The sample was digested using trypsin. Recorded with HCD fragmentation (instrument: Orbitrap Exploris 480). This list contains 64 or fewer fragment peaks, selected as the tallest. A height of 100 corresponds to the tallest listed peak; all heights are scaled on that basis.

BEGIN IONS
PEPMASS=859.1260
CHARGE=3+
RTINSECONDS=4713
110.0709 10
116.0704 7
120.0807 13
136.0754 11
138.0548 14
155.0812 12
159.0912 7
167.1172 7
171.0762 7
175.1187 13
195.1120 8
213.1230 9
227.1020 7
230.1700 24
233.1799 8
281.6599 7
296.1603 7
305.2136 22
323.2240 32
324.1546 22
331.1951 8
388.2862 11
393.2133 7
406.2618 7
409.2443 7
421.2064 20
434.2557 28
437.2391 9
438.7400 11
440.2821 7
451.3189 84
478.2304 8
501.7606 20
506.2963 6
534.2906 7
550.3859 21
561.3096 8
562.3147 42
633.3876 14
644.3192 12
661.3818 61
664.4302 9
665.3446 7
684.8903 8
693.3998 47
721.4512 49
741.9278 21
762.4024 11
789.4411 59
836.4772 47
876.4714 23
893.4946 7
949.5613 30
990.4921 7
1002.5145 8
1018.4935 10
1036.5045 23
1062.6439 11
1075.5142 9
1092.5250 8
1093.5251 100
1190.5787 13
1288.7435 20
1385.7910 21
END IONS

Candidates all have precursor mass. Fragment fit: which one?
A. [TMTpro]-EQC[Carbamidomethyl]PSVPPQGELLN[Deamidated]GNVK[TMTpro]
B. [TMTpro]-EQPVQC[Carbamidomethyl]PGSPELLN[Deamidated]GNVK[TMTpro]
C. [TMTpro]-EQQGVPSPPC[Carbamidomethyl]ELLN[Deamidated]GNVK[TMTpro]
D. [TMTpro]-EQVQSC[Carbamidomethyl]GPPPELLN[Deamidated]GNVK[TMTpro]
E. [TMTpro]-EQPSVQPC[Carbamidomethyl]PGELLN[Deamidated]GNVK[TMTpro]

D, that is, [TMTpro]-EQVQSC[Carbamidomethyl]GPPPELLN[Deamidated]GNVK[TMTpro]. Matched b and y fragment ions: 9 for A, 10 for B, 9 for C, 19 for D and 9 for E.

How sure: 0.99
What each peak is:
1093.5251  b7
451.3189  y1
661.3818  b3
789.4411  b4
721.4512  y4
693.3998  y10++
836.4772  y5
562.3147  b2
949.5613  y6
434.2557  b1
876.4714  b5
1036.5045  b6
305.2136  cleaved tag
324.1546  internal-PPE
1385.7910  y10
550.3859  y2
741.9278  y11++
1288.7435  y9
421.2064  internal-PPPE
633.3876  a3
1190.5787  b8
155.0812  internal-GP
1062.6439  y7
1018.4935  b6-H2O
1075.5142  b7-H2O
664.4302  y3
437.2391  internal-PPEL
195.1120  internal-PP
684.8903  y10-NH3++
406.2618  a1
665.3446  internal-PPELLN[Deamidated]
227.1020  internal-PE
167.1172  internal-PP-CO
534.2906  internal-PPPEL